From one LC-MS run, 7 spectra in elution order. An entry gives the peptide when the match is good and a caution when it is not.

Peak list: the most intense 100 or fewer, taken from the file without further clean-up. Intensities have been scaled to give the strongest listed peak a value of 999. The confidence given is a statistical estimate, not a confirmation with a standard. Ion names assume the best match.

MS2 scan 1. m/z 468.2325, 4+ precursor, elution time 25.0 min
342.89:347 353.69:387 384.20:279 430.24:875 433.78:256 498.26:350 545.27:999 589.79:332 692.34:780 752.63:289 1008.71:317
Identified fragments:
m/z 545.27: y5
m/z 430.24: y4
m/z 692.34: y6
m/z 589.79: b10 2+
First choice: ELRTPHSGYHFDGTPR
Conf.: possible

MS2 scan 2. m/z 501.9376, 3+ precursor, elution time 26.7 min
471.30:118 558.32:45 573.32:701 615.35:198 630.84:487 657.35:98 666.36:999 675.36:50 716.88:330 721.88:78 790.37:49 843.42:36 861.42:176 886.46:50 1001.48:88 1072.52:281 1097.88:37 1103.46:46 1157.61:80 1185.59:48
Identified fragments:
m/z 666.36: y12 2+
m/z 573.32: y10 2+
m/z 630.84: y11 2+
m/z 716.88: y13 2+
m/z 615.35: y6
m/z 471.30: y4
m/z 657.35: y12-H2O 2+
m/z 790.37: b7
m/z 558.32: y5
First choice: ATADFRQVGSPNIK
Conf.: confident

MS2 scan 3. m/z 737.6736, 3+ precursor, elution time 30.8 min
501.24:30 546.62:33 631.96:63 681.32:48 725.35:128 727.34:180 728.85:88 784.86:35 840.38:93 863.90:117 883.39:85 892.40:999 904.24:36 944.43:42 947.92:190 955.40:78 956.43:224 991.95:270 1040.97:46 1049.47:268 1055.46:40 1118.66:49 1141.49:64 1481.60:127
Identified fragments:
m/z 892.40: y17 2+
m/z 991.95: y19 2+
m/z 1049.47: y20 2+
m/z 956.43: y18 2+
m/z 947.92: y18-NH3 2+
m/z 727.34: y13 2+
m/z 725.35: y7
m/z 863.90: y16 2+
m/z 840.38: y8
m/z 883.39: y17-H2O 2+
m/z 955.40: y9
m/z 1141.49: y10
m/z 1040.97: y20-NH3 2+
m/z 784.86: y14 2+
First choice: LDAQGGTDGRVWDDGSYDGVK
Conf.: confident

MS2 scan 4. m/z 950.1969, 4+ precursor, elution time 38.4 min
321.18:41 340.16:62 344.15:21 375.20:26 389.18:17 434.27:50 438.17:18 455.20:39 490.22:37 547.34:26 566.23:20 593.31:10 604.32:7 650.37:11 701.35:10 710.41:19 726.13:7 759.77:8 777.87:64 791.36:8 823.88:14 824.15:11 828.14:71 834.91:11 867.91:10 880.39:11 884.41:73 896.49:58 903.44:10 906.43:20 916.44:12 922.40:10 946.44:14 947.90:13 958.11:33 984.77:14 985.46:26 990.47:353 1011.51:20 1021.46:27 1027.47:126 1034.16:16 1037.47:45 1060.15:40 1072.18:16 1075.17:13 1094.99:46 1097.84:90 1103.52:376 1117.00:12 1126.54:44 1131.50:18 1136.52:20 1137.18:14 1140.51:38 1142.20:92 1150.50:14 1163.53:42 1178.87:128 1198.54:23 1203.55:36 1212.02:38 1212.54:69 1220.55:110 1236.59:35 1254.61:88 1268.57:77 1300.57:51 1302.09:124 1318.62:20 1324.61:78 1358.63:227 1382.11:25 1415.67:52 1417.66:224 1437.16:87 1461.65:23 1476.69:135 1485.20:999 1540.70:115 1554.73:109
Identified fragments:
m/z 1485.20: y24 2+
m/z 1103.52: y27 3+
m/z 990.47: y24 3+
m/z 1358.63: y21 2+
m/z 1417.66: y11
m/z 1476.69: y24-NH3 2+
m/z 1302.09: y20 2+
m/z 1540.70: y25-NH3 2+
m/z 1220.55: y19 2+
m/z 1554.73: y12
m/z 1254.61: y10
m/z 777.87: y12 2+
m/z 896.49: y7
m/z 434.27: y4
m/z 1094.99: y17 2+
m/z 1037.47: y16 2+
m/z 1126.54: y9
m/z 1163.53: y18 2+
m/z 321.18: y3
m/z 1212.02: y19-NH3 2+
m/z 490.22: b4
m/z 1236.59: y10-H2O
m/z 958.11: y23 3+
m/z 375.20: b3
m/z 547.34: y5
m/z 1011.51: y8
m/z 710.41: y6
m/z 593.31: int(PNQPGV)
First choice: FVQDPNQPGVLYNHDNEYLHYQDDWYILSSK
Conf.: confident

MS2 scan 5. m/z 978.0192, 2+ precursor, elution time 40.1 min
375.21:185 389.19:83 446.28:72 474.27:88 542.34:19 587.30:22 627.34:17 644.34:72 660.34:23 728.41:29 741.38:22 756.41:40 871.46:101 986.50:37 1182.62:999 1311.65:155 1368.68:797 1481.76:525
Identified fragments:
m/z 1182.62: y11
m/z 1368.68: y13
m/z 1481.76: y14
m/z 375.21: b3
m/z 1311.65: y12
m/z 871.46: y8
m/z 474.27: b4
m/z 644.34: y6
m/z 446.28: a4
m/z 756.41: b7-NH3
m/z 986.50: y9
m/z 741.38: y14 2+
m/z 627.34: b6-NH3
First choice: IFNVLGEPVDNLGPVDTR
Conf.: probable

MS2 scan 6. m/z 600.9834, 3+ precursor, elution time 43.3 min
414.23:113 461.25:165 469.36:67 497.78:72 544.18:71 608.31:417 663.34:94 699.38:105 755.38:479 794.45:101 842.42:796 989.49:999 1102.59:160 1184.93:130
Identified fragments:
m/z 989.49: y8
m/z 842.42: y7
m/z 755.38: y6
m/z 608.31: y5
m/z 461.25: y4
m/z 1102.59: y9
m/z 414.23: b5
m/z 699.38: b8
m/z 794.45: b9-H2O
First choice: LAAASPSTIFSFFNTAR
Conf.: probable

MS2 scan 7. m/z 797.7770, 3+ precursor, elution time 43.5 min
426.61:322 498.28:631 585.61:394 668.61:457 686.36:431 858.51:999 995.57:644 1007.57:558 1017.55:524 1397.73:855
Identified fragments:
m/z 858.51: y8
m/z 995.57: y9
m/z 498.28: y9 2+
First choice: LLPRPESDVEFLHGILESIAR
Conf.: possible

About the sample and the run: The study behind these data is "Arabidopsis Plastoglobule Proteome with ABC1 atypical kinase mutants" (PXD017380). The sample was prepared from Arabidopsis thaliana. The sample: strain: Col-0; time: 2.5 weeks growth; medium: soil, 16 hour photoperiod. The proteins were cleaved with trypsin. The data come from Q Exactive.